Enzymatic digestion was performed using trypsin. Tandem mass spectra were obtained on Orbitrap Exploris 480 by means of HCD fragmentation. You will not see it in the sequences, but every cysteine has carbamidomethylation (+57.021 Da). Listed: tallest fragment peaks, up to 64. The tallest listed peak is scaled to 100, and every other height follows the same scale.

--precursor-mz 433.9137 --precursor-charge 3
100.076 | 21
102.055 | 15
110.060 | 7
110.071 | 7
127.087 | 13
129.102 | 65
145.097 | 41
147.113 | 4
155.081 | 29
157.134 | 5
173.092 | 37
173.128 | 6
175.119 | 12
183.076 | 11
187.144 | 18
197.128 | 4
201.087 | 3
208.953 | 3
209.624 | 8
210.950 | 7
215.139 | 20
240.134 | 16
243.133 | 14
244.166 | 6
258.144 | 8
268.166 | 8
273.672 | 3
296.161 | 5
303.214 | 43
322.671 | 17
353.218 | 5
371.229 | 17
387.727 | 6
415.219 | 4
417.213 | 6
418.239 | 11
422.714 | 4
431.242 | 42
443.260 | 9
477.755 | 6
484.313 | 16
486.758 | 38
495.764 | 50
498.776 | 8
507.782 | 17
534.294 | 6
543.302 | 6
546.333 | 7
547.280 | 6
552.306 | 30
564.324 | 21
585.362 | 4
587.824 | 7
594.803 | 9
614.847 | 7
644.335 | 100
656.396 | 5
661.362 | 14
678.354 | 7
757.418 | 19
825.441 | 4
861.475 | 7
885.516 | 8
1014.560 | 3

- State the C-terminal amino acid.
  R = arginine.

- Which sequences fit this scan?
  1) ATLEKIPEDKR - 0.99

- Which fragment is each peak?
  {"y5": 644.335, "y2": 303.214, "a2": 145.097, "b2": 173.092, "b2-H2O": 155.081, "y9^2": 564.324, "internal TL": 215.139, "y6": 757.418, "internal TL-CO": 187.144, "y5^2": 322.671, "internal LEK": 371.229, "y8^2": 507.782, "internal EK-H2O": 240.134, "internal LEKI": 484.313, "E immonium": 102.055, "internal LE": 243.133, "y1": 175.119, "y3": 418.239, "y7^2": 443.260, "b3-H2O": 268.166, "y7": 885.516, "y8-H2O^2": 498.776, "internal EK": 258.144, "y3^2": 209.624, "y10^2": 614.847, "y4": 547.280, "internal LEK-H2O": 353.218, "b6": 656.396, "internal TL-H2O": 197.128, "b4": 415.219, "y8": 1014.560}

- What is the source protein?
  Substrate-binding Fur regulated salmonella iron ABC transporter (sitA, Q1MCF7, Rhizobium johnstonii), residues 186 to 196; number of other genes with the same peptide: 4.

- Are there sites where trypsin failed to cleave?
  Number missed: 2, directly after K5 and K10.